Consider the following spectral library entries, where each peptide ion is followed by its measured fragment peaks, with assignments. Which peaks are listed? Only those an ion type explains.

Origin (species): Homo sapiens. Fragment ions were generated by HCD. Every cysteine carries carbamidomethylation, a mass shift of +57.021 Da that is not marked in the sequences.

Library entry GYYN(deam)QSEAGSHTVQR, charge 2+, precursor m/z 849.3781
(136.075 | 100) <Y immonium>
(175.119 | 22) <y1>
(193.097 | 46) <a2>
(221.091 | 29) <b2>
(279.097 | 17) <internal YN(deam)>
(303.177 | 21) <y2>
(384.154 | 14) <b3>
(402.245 | 19) <y3>
(407.156 | 11) <internal YN(deam)Q>
(499.181 | 14) <b4>
(503.293 | 27) <y4>
(591.285 | 14) <y11-H2O 2+>
(591.778 | 30) <y11-NH3 2+>
(600.294 | 14) <y11 2+>
(657.803 | 20) <y12 2+>
(727.382 | 23) <y6>
(739.334 | 24) <y13 2+>
(784.404 | 74) <y7>
(840.371 | 14) <precursor-H2O 2+>
(855.440 | 78) <y8>
(984.483 | 55) <y9>
(1053.504 | 10) <y10-H2O>
(1071.515 | 99) <y10>
(1182.550 | 17) <y11-NH3>
(1199.573 | 28) <y11>
(1314.600 | 42) <y12>
(1477.668 | 10) <y13>
Confidence in the match: secure

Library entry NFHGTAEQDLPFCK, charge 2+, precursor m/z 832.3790
(129.103 | 10) <y1-H2O>
(133.043 | 7) <C(cam) immonium>
(147.113 | 9) <y1>
(195.088 | 10) <internal HG>
(234.124 | 13) <a2>
(307.144 | 47) <y2>
(381.167 | 28) <b3-H2O>
(399.177 | 29) <b3>
(405.157 | 13) <internal PFC>
(454.211 | 14) <y3>
(456.198 | 7) <b4>
(551.264 | 100) <y4>
(557.242 | 9) <b5>
(664.348 | 37) <y5>
(692.818 | 14) <y12-H2O 2+>
(701.824 | 52) <y12 2+>
(757.322 | 7) <b7>
(779.369 | 8) <y6>
(823.374 | 8) <precursor-H2O 2+>
(823.869 | 14) <precursor-NH3 2+>
(983.385 | 8) <b9-NH3>
(1000.408 | 34) <b9>
(1036.477 | 8) <y8>
(1096.479 | 11) <b10-NH3>
(1107.515 | 9) <y9>
(1113.498 | 34) <b10>
(1208.552 | 10) <y10>
(1265.583 | 41) <y11>
(1402.642 | 11) <y12>
Confidence in the match: secure

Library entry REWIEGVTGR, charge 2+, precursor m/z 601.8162
(112.087 | 34) <R-NH3 immonium>
(157.108 | 53) <y1-H2O>
(158.092 | 66) <y1-NH3>
(175.119 | 76) <y1>
(215.114 | 16) <y2-NH3>
(232.140 | 11) <y2>
(269.124 | 32) <b2-NH3>
(286.151 | 40) <b2>
(316.161 | 44) <y3-NH3>
(489.276 | 100) <y5>
(585.317 | 10) <b4>
(618.319 | 33) <y6>
(697.329 | 13) <b5-NH3>
(714.358 | 61) <b5>
(731.399 | 10) <y7>
(754.342 | 9) <b6-NH3>
(771.374 | 14) <b6>
(842.452 | 16) <a7>
(870.445 | 35) <b7>
(917.481 | 54) <y8>
(971.487 | 9) <b8>
(1028.518 | 12) <b9>
(1029.511 | 12) <y9-NH3>
(1046.531 | 54) <y9>
Confidence in the match: secure

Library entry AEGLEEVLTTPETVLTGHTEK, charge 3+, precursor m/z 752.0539
(171.113 | 5) <internal GL>
(173.092 | 19) <a2>
(201.087 | 32) <b2>
(201.124 | 6) <internal TV>
(227.103 | 14) <internal PE>
(243.134 | 12) <internal LE>
(258.109 | 57) <b3>
(259.092 | 13) <internal EE>
(300.155 | 10) <internal EGL>
(310.139 | 5) <internal TPE-H2O>
(328.150 | 11) <internal TPE>
(354.166 | 14) <internal LEE-H2O>
(358.160 | 15) <internal EEV>
(372.177 | 14) <internal LEE>
(429.199 | 11) <internal EGLE>
(571.283 | 15) <y5>
(597.315 | 10) <y11-H2O 2+>
(606.317 | 49) <y11 2+>
(647.840 | 8) <y12-H2O 2+>
(656.841 | 23) <y12 2+>
(672.330 | 25) <y6>
(707.363 | 13) <y13 2+>
(763.907 | 14) <y14 2+>
(785.414 | 40) <y7>
(813.440 | 10) <y15 2+>
(884.479 | 12) <y8>
(985.534 | 22) <y9>
(1114.573 | 10) <y10>
(1193.613 | 5) <y11-H2O>
(1211.626 | 100) <y11>
(1312.671 | 20) <y12>
(1413.731 | 25) <y13>
(1526.815 | 5) <y14>
Confidence in the match: secure